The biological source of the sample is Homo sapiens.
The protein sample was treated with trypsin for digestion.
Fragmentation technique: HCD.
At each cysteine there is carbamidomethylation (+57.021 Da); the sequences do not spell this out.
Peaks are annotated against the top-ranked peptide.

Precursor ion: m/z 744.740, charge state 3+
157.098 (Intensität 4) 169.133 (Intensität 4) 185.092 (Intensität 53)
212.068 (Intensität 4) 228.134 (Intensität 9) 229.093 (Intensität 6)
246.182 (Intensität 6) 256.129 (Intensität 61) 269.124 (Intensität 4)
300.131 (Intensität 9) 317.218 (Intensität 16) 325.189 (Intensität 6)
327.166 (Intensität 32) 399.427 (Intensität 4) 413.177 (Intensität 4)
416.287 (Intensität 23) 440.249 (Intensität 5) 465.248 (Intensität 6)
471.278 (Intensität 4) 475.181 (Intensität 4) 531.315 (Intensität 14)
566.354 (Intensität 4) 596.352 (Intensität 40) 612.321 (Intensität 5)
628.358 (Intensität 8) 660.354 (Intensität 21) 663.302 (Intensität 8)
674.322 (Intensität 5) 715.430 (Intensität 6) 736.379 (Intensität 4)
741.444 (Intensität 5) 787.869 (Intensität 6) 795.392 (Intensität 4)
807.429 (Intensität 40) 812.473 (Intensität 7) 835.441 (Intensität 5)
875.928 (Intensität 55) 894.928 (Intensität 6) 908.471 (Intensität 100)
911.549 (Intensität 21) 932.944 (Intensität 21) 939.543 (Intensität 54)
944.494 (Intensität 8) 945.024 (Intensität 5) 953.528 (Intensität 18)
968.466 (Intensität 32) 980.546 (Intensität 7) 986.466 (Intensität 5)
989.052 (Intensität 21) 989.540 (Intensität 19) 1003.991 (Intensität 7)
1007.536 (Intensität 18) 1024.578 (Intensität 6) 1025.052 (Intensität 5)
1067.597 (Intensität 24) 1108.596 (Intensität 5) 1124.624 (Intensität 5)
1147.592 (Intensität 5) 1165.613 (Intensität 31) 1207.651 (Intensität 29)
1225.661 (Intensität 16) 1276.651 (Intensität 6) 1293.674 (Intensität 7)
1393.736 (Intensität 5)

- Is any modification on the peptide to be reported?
  Reportable modification: yes; acetylation on the N-terminus.

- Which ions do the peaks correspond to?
  a2 157.098 | b2 185.092 | a3 228.134 | y2 246.182 | b3 256.129 | y3 317.218 | internal PVQ 325.189 | b4 327.166 | y4 416.287 | b5 440.249 | y5 531.315 | b6 596.352 | y6 660.354 | y7 807.429 | y8 908.471 | a9 911.549 | b9 939.543 | y17-NH3++ 945.024 | y17++ 953.528 | y18-NH3++ 980.546 | y18++ 989.052 | y9-H2O 989.540 | y9 1007.536 | y19++ 1024.578 | b10 1067.597 | y10 1108.596 | b11 1124.624 | y11-H2O 1147.592 | y11 1165.613 | b12-H2O 1207.651 | b12 1225.661 | y12-NH3 1276.651 | y12 1293.674

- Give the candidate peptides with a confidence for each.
  [Acetyl]-AAAALRFPVQGTVTFEDVAVK (prob. 0.99)

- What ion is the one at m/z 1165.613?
  m/z 1165.613 corresponds to y11, i.e. the last 11 residues (GTVTFEDVAVK), charge 1+.

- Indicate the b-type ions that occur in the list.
  b2, b3, b4, b5, b6, b9, b10, b11 and b12.

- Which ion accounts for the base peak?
  Assignment for m/z 908.471: y8, i.e. the last 8 residues (TFEDVAVK), charge 1+.

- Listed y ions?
  y2, y3, y4, y5, y6, y7, y8, y9, y10, y11, y12, y17, y18 and y19.